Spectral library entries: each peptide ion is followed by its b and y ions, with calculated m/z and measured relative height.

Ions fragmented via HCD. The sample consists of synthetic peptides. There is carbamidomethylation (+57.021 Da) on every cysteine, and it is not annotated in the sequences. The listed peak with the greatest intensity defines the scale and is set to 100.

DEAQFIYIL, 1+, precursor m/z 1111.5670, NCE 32
[
245.0768 [55] [b2]
245.1860 [4] [y2]
316.1139 [48] [b3]
408.2493 [1] [y3]
444.1725 [73] [b4]
591.2409 [100] [b5]
704.3250 [28] [b6]
867.3883 [13] [b7]
980.4724 [1] [b8]
]

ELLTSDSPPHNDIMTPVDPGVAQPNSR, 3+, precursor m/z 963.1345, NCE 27
[
243.1339 [20] [b2]
356.2180 [6] [b3]
457.2657 [4] [b4]
463.2462 [41] [y9²⁺]
473.2467 [27] [y4]
520.7596 [11] [y10²⁺]
601.3052 [10] [y5]
618.8202 [46] [y12²⁺]
653.7991 [7] [b12²⁺]
659.3246 [2] [b6]
669.3441 [12] [y13²⁺]
672.3423 [30] [y6]
710.3412 [7] [b13²⁺]
746.3567 [4] [b7]
771.4108 [5] [y7]
775.8614 [3] [b14²⁺]
826.3853 [8] [b15²⁺]
828.4323 [9] [y8]
874.9116 [2] [b16²⁺]
924.4459 [2] [b17²⁺]
925.4850 [100] [y9]
981.9593 [1] [b18²⁺]
1040.5120 [24] [y10]
1071.5234 [9] [y20²⁺]
1077.5211 [1] [b10]
1115.0394 [4] [y21²⁺]
1139.5803 [4] [y11]
1172.5530 [2] [y22²⁺]
1191.5641 [1] [b11]
1208.0785 [2] [b23²⁺]
1216.0690 [4] [y23²⁺]
1236.6332 [37] [y12]
1266.5928 [6] [y24²⁺]
1306.5909 [4] [b12]
1323.1349 [2] [y25²⁺]
1337.6808 [7] [y13]
1419.6750 [7] [b13]
1468.7213 [3] [y14]
1550.7156 [9] [b14]
1651.7632 [13] [b15]
1847.8844 [2] [b17]
1962.9114 [4] [b18]
]

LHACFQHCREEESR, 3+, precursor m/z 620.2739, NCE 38
[
175.1190 [15] [y1]
251.1503 [55] [b2]
262.1510 [34] [y2]
322.1874 [9] [b3]
391.1936 [9] [y3]
483.2089 [4] [y7²⁺]
520.2361 [5] [y4]
551.7383 [3] [y8²⁺]
615.7676 [4] [y9²⁺]
689.3019 [13] [y10²⁺]
769.3172 [36] [y11²⁺]
804.8358 [100] [y12²⁺]
873.3652 [4] [y13²⁺]
]

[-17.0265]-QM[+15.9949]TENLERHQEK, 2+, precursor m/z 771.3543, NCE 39
[
147.1128 [41] [y1]
259.0747 [100] [b2]
276.1554 [38] [y2]
360.1224 [60] [b3]
404.2140 [24] [y3]
413.7119 [4] [y6²⁺]
470.2540 [9] [y7²⁺]
489.1650 [6] [b4]
527.2755 [21] [y8²⁺]
541.2729 [43] [y4]
569.7509 [10] [b9²⁺]
591.7968 [24] [y9²⁺]
603.2079 [5] [b5]
633.7802 [11] [b10²⁺]
642.3206 [20] [y10²⁺]
697.3740 [68] [y5]
698.3015 [19] [b11²⁺]
716.2920 [10] [b6]
826.4166 [63] [y6]
939.5007 [49] [y7]
1001.4357 [17] [b8]
1053.5436 [61] [y8]
1138.4946 [12] [b9]
1182.5862 [17] [y9]
1283.6339 [8] [y10]
]

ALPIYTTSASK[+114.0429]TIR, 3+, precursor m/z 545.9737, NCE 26
[
175.1190 [6] [y1]
185.1284 [22] [b2]
288.2030 [4] [y2]
316.1979 [4] [y4²⁺]
359.7140 [12] [y5²⁺]
389.2507 [12] [y3]
395.2325 [6] [y6²⁺]
438.7485 [4] [y7²⁺]
489.2724 [4] [y8²⁺]
539.7962 [4] [y9²⁺]
621.3279 [31] [y10²⁺]
631.3886 [6] [y4]
677.8699 [8] [y11²⁺]
718.4206 [18] [y5]
726.3963 [100] [y12²⁺]
789.4577 [10] [y6]
876.4897 [10] [y7]
977.5374 [10] [y8]
1078.5851 [8] [y9]
1241.6484 [10] [y10]
]

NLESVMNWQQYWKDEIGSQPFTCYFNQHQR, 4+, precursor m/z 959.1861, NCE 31
[
175.1190 [19] [y1]
228.1343 [98] [b2]
303.1775 [25] [y2]
357.1768 [49] [b3]
415.2068 [3] [y6²⁺]
440.2365 [31] [y3]
444.2089 [16] [b4]
496.7385 [6] [y7²⁺]
543.2773 [4] [b5]
568.2950 [17] [y4]
576.7538 [6] [y8²⁺]
627.2776 [14] [y9²⁺]
628.2933 [3] [y15³⁺]
682.3380 [36] [y5]
700.8118 [6] [y10²⁺]
749.3383 [100] [y11²⁺]
788.3607 [4] [b7]
813.3676 [4] [y12²⁺]
829.4064 [37] [y6]
856.8835 [6] [y13²⁺]
885.3943 [17] [y14²⁺]
911.4152 [4] [y21³⁺]
941.9363 [5] [y15²⁺]
974.4400 [3] [b8]
976.4358 [5] [b15²⁺]
992.4697 [36] [y7]
1063.9711 [5] [y17²⁺]
1097.8223 [4] [y25³⁺]
1128.0186 [9] [y18²⁺]
1152.5004 [43] [y8]
1217.5603 [4] [b20²⁺]
1221.0582 [7] [y19²⁺]
1253.5480 [47] [y9]
1302.5898 [8] [y20²⁺]
1366.6191 [6] [y21²⁺]
1400.6165 [17] [y10]
1497.6692 [88] [y11]
1523.6881 [8] [y23²⁺]
1580.7096 [5] [y24²⁺]
1769.7812 [4] [y14]
]

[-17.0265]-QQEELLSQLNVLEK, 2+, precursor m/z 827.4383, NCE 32
[
147.1128 [13] [y1]
240.0979 [45] [b2]
276.1554 [14] [y2]
369.1405 [53] [b3]
389.2395 [26] [y3]
488.3079 [11] [y4]
498.1831 [100] [b4]
602.3508 [20] [y5]
611.2672 [35] [b5]
715.4349 [20] [y6]
724.3512 [8] [b6]
811.3832 [4] [b7]
843.4935 [13] [y7]
930.5255 [76] [y8]
1043.6095 [43] [y9]
1052.5259 [3] [b9]
1156.6936 [14] [y10]
1265.6372 [3] [b11]
1285.7362 [3] [y11]
]

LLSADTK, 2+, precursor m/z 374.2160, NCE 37
[
147.1128 [40] [y1]
227.1754 [7] [b2]
248.1605 [100] [y2]
363.1874 [20] [y3]
434.2245 [9] [y4]
521.2566 [39] [y5]
634.3406 [10] [y6]
]